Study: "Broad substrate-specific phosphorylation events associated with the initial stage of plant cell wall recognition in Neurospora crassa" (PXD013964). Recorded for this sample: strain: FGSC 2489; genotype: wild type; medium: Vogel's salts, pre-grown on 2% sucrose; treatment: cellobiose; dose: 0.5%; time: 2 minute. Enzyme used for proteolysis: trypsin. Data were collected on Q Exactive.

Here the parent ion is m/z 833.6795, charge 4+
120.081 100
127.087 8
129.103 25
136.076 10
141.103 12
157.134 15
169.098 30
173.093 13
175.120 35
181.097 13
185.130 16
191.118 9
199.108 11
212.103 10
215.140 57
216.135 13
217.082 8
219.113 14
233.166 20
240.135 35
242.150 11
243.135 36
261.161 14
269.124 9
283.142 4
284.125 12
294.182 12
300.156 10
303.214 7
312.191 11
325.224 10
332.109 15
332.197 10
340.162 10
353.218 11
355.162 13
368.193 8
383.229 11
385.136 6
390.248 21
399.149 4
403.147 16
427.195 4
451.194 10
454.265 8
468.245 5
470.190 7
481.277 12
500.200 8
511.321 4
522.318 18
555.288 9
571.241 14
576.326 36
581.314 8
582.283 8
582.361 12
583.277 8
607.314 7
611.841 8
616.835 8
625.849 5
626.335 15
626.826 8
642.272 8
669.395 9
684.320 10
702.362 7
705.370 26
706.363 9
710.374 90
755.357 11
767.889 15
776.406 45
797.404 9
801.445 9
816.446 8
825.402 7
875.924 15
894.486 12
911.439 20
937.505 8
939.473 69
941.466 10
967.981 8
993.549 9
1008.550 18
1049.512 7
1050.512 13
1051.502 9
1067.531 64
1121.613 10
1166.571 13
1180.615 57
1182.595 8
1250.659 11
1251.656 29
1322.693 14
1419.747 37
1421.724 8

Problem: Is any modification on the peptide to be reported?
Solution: No, none to report.

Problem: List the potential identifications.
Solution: IEGPNASKPTLAAFLATDDPAALQYAEWSKR
Estimated confidence: 0.99
Other candidates: -

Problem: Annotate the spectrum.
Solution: [(175.120, "y1"), (303.214, "y2"), (390.248, "y3"), (576.326, "y4"), (705.370, "y5"), (776.406, "y6"), (939.473, "y7"), (1067.531, "y8"), (1180.615, "y9"), (1251.656, "y10"), (626.335, "y10++"), (1322.693, "y11"), (1419.747, "y12"), (710.374, "y12++"), (767.889, "y13++"), (825.402, "y14++"), (875.924, "y15++"), (911.439, "y16++"), (967.981, "y17++"), (243.135, "b2"), (300.156, "b3"), (582.283, "b6"), (1250.659, "b13"), (625.849, "b13++"), (1049.512, "y8-H2O"), (1050.512, "y8-NH3"), (581.314, "b12-H2O++"), (616.835, "b13-H2O++"), (215.140, "a2"), (141.103, "internal PA-CO"), (157.134, "internal LA-CO"), (169.098, "internal PA"), (173.093, "internal AT"), (181.097, "internal PT-H2O"), (185.130, "internal LA"), (191.118, "internal AF-CO"), (199.108, "internal PT"), (212.103, "internal PN"), (216.135, "internal SK"), (217.082, "internal TD"), (219.113, "internal AF"), (233.166, "internal FL-CO"), (240.135, "internal PAA"), (242.150, "internal LQ"), (261.161, "internal FL"), (269.124, "internal GPN"), (283.142, "internal PNA"), (284.125, "internal EGP"), (294.182, "internal PTL-H2O"), (312.191, "internal PTL"), (332.109, "internal TDD"), (332.197, "internal AFL"), (340.162, "internal GPNA"), (353.218, "internal PAAL"), (355.162, "internal DPAA"), (383.229, "internal PTLA"), (399.149, "internal DDPA"), (403.147, "internal ATDD"), (454.265, "internal PTLAA"), (481.277, "internal PAALQ"), (120.081, "imm F"), (136.076, "imm Y")]

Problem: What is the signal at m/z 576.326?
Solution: You are looking at y4 at m/z 576.326, which corresponds to the last 4 residues (WSKR), charge 1+.